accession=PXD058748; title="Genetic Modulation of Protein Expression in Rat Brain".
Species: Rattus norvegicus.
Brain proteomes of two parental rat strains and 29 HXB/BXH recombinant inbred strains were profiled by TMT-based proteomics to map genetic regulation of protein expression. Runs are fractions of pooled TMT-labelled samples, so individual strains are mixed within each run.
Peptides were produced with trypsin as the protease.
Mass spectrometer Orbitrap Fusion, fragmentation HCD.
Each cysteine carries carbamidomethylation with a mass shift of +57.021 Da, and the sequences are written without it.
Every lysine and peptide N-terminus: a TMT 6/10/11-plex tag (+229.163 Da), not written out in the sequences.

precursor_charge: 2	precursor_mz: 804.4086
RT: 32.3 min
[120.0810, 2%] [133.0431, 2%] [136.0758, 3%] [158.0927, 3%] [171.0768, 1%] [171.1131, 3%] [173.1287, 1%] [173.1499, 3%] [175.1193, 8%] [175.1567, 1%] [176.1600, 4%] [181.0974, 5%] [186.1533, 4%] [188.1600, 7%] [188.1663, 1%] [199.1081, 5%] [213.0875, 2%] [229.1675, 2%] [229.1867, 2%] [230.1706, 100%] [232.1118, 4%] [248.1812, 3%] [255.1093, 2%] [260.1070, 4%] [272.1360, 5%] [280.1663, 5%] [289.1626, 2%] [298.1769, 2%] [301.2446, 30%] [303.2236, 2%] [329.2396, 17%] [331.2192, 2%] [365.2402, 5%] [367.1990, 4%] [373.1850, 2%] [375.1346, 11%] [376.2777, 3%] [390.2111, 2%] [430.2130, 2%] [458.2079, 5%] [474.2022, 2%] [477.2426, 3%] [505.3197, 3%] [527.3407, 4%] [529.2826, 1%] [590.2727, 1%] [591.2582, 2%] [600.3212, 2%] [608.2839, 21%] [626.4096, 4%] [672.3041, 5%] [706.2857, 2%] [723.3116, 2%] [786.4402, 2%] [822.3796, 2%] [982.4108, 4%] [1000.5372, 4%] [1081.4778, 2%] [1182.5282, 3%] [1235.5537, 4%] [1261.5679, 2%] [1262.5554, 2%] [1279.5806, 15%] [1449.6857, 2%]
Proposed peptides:
1. VPTVCVDMSTNR (99%)
Formula: C63[13C]4H115N18[15N]O22S2 | Share of listed intensity explained: 76% | Cleavages seen: 11 of 11 | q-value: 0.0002 | From protein: Serine/threonine-protein kinase A-Raf (Araf, P14056) | Location: 140-151 | Organism: Rattus norvegicus | Precursor neutral mass: 1606.803 Da | Order not shown by the fragments: none
Annotation: 133.0431 (imm(C(cam))), 158.0927 (y(1)-NH3), 175.1193 (y(1)), 230.1706 (intact tag), 272.1360 (y(2)-NH3), 280.1663 (internal-PTV-H2O), 289.1626 (y(2)), 298.1769 (internal-PTV), 301.2446 (a(1)), 329.2396 (b(1)), 373.1850 (y(3)-NH3), 375.1346 (internal-CVD), 390.2111 (y(3)), 458.2079 (internal-PTVC), 474.2022 (internal-VCVD), 477.2426 (y(4)), 527.3407 (b(3)), 590.2727 (y(5)-H2O), 591.2582 (y(5)-NH3), 608.2839 (y(5)), 626.4096 (b(4)), 672.3041 (internal-PTVCVD), 706.2857 (y(6)-NH3), 723.3116 (y(6)), 786.4402 (b(5)), 822.3796 (y(7)), 982.4108 (y(8)), 1000.5372 (b(7)), 1081.4778 (y(9)), 1182.5282 (y(10)), 1261.5679 (y(11)-H2O), 1262.5554 (y(11)-NH3), 1279.5806 (y(11))